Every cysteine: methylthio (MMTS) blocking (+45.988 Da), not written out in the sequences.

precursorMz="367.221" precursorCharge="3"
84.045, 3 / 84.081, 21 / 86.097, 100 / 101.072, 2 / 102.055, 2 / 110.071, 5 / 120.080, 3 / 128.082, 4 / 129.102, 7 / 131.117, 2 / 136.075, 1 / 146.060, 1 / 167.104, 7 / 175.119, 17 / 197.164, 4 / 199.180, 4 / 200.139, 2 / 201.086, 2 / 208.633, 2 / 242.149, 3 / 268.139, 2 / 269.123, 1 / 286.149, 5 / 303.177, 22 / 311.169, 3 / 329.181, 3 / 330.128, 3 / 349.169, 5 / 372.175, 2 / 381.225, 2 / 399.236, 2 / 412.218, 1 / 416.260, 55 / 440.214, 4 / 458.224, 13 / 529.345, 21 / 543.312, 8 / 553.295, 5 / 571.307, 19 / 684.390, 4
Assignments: {"175.119": "y1", "303.177": "y2", "416.260": "y3", "208.633": "y3^2+", "529.345": "y4", "200.139": "b2", "329.181": "b3", "458.224": "b4", "571.307": "b5", "684.390": "b6", "286.149": "y2-17", "311.169": "b3-18", "440.214": "b4-18", "553.295": "b5-18", "543.312": "a5", "201.086": "internal AE", "242.149": "internal LQ", "330.128": "internal AEE", "372.175": "internal EEI", "84.045": "immonium E-18", "84.081": "immonium K-17", "86.097": "immonium L/I", "101.072": "immonium Q", "102.055": "immonium E"}
Best match: KAEEILLQR
Conf.: confident, 99%
Also possible: none found
PTMs: none
Calculated monoisotopic mass: 1098.6397 Da
Share of listed intensity explained: 86%
Bonds covered: 7 of 8
Organism: Saccharomyces cerevisiae
Observed mass: 1098.641 Da
Order not shown by the fragments: K1-A2

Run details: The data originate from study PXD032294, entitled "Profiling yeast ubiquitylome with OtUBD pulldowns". Source species: Saccharomyces cerevisiae. Sample conditions: material: whole cell lysate, affinity pulldown eluate; medium: YPD; time: mid-exponential phase. Proteins were digested with trypsin. Instrument: Q Exactive.